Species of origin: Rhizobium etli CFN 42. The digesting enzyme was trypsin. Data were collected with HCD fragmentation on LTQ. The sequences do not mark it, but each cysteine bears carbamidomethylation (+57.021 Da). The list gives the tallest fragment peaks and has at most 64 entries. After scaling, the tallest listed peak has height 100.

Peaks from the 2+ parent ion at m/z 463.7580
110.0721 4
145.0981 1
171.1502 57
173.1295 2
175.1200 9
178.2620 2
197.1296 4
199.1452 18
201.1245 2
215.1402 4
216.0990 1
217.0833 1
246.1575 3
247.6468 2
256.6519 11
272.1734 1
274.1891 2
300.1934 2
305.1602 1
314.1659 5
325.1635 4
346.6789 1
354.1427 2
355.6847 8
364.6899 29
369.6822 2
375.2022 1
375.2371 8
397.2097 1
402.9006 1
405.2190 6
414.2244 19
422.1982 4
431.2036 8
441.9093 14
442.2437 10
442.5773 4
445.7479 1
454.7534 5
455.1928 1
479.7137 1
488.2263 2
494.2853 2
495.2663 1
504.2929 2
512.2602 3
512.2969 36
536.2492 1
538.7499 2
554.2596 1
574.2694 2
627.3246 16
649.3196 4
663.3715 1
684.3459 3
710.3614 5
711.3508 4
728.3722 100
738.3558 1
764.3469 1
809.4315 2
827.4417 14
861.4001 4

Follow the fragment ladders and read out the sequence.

The precursor ion (m/z 463.7580, charge 2+) has a neutral mass of 925.501 Da.

Starting from water plus a proton (19.018), the y series reads from the C-terminus:
y1 175.1200: +156.1022 = R
y2 274.1891: +99.0691 = V
y3 375.2371: +101.0480 = T
y4 512.2969: +137.0598 = H
y5 627.3246: +115.0277 = D
y6 728.3722: +101.0476 = T
y7 827.4417: +99.0695 = V
From the last y ion to the whole peptide (MH+): 99.07 = V

b ladder, read from the N-terminal end, beginning with a proton (1.007):
b2 199.1452: +198.1379 = possibly V + V
b3 300.1934: +101.0482 = T

The assignment is VVTDHTVR, and calculation gives its mass as 925.498 Da.

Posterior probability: 99%
Identified fragments: 110.0721 H immonium, 171.1502 a2, 173.1295 internal VT-CO, 175.1200 y1, 199.1452 b2, 201.1245 internal VT, 217.0833 internal TD, 247.6468 y4-H2O++, 256.6519 y4++, 274.1891 y2, 300.1934 b3, 305.1602 y5-H2O++, 314.1659 y5++, 354.1427 internal TDH, 355.6847 y6-H2O++, 364.6899 y6++, 375.2371 y3, 397.2097 b4-H2O, 405.2190 y7-H2O++, 414.2244 y7++, 454.7534 prec-H2O++, 455.1928 internal TDHT, 494.2853 y4-H2O, 495.2663 y4-NH3, 512.2969 y4, 627.3246 y5, 710.3614 y6-H2O, 711.3508 y6-NH3, 728.3722 y6, 809.4315 y7-H2O, 827.4417 y7
Probable second peptide in the scan: ELATNPDHHEAR (3+, m/z 463.89): 246.1575 y2, 375.2022 y3, 512.2602 y4, 649.3196 y5, 764.3469 y6, 861.4001 y7